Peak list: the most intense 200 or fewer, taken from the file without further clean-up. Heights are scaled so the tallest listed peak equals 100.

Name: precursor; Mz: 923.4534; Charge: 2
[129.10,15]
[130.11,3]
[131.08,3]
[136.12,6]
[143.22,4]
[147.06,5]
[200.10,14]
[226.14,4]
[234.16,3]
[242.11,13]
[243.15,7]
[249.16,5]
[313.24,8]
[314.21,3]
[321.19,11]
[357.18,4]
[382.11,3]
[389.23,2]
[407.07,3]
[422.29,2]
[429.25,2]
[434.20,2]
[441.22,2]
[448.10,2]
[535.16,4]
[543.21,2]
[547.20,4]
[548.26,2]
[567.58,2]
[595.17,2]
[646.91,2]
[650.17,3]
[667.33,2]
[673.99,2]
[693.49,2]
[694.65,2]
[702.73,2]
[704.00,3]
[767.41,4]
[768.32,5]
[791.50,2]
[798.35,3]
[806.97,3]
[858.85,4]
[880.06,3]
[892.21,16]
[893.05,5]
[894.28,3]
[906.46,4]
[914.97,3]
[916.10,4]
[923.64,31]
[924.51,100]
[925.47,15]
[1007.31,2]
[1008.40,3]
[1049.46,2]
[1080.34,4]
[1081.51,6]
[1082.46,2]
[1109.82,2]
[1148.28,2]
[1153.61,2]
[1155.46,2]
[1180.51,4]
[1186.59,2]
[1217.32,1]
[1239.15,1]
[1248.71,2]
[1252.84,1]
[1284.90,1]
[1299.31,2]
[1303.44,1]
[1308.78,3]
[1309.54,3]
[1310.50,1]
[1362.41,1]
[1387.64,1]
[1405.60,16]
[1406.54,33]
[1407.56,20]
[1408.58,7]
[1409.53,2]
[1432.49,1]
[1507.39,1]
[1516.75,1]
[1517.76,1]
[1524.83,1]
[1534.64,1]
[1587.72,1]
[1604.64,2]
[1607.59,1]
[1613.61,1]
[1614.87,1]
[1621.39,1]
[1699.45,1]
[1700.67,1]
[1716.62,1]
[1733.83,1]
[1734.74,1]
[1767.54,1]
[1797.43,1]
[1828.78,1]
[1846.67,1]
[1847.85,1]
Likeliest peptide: LQAKPEVSSDEDIQMR, 0.99
PTMs: none
Formula: C76H128N22O29S
Calculated mass: 1844.8938 Da
Precursor error: -0.9 ppm
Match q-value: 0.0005
Neutral mass: 1844.892 Da
Fragment ions: y(12) 1405.60, b(2) 242.11, b(3) 313.24, y(4) 547.20, y(7) 906.46, y(9) 1080.34, y(13) 2+ 767.41, y(3) 434.20, b(4) 441.22, y(4) 13C 548.26, y(6) 791.50, b(6) 667.33, y(14) 1604.64, y(12)-H2O 1387.64, y(13)-NH3 13C 1517.76, y(13)-NH3 1516.75, y(14)-NH3 1587.72

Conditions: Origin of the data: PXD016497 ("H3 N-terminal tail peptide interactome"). Species sampled: Xenopus laevis. Experimental condition: material: egg extract; extract: biotinylated H3.3 N-terminal tail peptide pull-down, streptavidin beads. Protease for the digest: trypsin. MS/MS on Orbitrap Fusion, fragmentation by HCD. Expect fragment mass errors of up to 0.5 m/z.